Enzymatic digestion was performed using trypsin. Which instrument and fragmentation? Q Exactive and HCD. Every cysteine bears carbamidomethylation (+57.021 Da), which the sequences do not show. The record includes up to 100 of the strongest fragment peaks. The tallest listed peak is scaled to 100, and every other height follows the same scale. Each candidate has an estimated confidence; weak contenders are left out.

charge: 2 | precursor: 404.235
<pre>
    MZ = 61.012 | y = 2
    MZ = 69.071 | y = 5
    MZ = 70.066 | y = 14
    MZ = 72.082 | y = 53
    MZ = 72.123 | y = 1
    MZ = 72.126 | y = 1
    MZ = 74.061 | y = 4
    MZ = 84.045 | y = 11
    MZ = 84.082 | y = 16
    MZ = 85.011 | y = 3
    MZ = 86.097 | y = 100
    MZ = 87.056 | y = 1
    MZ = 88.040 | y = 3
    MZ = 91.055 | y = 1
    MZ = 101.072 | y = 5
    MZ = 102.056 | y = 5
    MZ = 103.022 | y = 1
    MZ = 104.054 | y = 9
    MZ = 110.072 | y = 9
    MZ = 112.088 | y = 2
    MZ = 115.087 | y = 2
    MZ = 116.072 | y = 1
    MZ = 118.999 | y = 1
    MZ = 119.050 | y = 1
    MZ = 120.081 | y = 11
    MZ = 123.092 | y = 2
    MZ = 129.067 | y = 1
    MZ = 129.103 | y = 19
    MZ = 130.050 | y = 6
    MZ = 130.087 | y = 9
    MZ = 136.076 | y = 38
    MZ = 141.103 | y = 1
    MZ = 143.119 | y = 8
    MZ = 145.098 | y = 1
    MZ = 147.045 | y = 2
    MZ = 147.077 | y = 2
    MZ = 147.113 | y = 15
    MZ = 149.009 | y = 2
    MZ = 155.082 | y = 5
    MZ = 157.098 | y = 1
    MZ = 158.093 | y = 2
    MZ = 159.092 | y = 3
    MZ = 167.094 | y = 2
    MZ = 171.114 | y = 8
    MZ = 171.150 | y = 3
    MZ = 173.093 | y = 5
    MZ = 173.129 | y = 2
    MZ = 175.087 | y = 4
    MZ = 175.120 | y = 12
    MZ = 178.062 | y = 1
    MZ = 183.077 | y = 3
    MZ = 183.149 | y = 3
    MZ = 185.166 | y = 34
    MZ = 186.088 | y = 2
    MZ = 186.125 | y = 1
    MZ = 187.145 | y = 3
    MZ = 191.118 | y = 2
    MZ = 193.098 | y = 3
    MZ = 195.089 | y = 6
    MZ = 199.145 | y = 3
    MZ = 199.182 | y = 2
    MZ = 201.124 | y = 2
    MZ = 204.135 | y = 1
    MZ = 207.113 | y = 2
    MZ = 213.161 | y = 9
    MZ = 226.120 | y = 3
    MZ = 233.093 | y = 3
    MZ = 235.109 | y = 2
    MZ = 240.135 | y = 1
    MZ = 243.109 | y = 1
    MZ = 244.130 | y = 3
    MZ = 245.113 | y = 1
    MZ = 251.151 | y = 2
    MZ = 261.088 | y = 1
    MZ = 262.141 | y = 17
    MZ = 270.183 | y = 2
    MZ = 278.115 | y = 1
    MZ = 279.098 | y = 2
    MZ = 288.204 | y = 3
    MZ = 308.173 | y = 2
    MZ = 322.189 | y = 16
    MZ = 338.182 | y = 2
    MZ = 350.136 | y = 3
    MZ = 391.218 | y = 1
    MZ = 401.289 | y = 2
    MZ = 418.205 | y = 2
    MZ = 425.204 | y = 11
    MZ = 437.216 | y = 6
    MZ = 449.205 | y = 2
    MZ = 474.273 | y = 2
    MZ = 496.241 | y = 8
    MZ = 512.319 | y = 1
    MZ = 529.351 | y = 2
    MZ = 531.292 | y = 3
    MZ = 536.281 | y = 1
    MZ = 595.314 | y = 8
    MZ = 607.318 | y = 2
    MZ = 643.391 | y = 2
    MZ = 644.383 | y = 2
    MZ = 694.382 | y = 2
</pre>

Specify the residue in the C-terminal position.
Lysine, symbol K.

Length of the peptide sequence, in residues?
Residue count: 7.

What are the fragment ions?
147.11 → y1
262.14 → y2
425.20 → y3
496.24 → y4
595.31 → y5
694.38 → y6
213.16 → b2
129.10 → y1-H2O
130.09 → y1-NH3
244.13 → y2-H2O
245.11 → y2-NH3
185.17 → a2
143.12 → int. VA-CO
171.11 → int. VA
171.15 → int. VV-CO
199.15 → int. VV
207.11 → int. AY-CO
235.11 → int. AY
270.18 → int. VVA
279.10 → int. YD
350.14 → int. AYD
449.21 → int. VAYD
72.08 → Imm-V
84.08 → Imm-K-NH3
86.10 → Imm-L/I
88.04 → Imm-D
136.08 → Imm-Y

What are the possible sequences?
IVVAYDK
Est. probability: 0.99

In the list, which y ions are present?
y1, y2, y3, y4, y5 and y6.